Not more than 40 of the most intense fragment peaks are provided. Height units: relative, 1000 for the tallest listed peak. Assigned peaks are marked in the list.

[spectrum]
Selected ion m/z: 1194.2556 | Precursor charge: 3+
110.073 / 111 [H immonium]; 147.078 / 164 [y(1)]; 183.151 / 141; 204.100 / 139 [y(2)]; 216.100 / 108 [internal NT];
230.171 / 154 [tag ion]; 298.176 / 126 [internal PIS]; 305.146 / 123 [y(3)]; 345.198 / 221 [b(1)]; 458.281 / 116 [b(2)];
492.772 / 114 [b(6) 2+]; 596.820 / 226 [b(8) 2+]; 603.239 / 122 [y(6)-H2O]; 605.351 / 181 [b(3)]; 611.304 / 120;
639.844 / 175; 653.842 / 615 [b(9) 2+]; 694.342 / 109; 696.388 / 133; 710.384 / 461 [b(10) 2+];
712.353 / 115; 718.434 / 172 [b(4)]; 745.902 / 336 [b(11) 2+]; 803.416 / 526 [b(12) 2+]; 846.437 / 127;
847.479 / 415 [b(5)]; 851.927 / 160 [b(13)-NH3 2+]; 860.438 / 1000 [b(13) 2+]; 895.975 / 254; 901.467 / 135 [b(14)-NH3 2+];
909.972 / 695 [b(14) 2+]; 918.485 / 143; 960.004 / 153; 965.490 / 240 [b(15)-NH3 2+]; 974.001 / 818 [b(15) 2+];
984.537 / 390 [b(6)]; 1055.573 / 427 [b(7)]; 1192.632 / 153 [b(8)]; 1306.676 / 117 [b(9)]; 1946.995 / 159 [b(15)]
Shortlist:
1. [TMT6plex]-DLFLEHAHNLADNVQPISTETTVANSDNTGQ (0.99)
Modifications: a TMT 6/10/11-plex tag on the N-terminus
Molecular formula: C149[13C]4H239N42[15N]O56
Calculated monoisotopic mass: 3579.7280 Da
Intensity explained: 86%
Bonds covered: 18 of 30
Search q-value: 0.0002
Observed mass: 3579.745 Da

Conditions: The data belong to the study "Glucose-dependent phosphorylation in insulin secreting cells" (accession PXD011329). Sample origin: Rattus norvegicus. The sample: strain: INS-1E; material: cell lysate; medium: Krebs-Ringer bicarbonate HEPES buffer; extract: TiO2 phosphopeptide-enriched; multiplexed conditions: high glucose 16.7 mM and low glucose 2.5 mM at 5, 30 and 60 min. The proteins were cleaved with trypsin. For these measurements the instrument was LTQ Orbitrap Elite.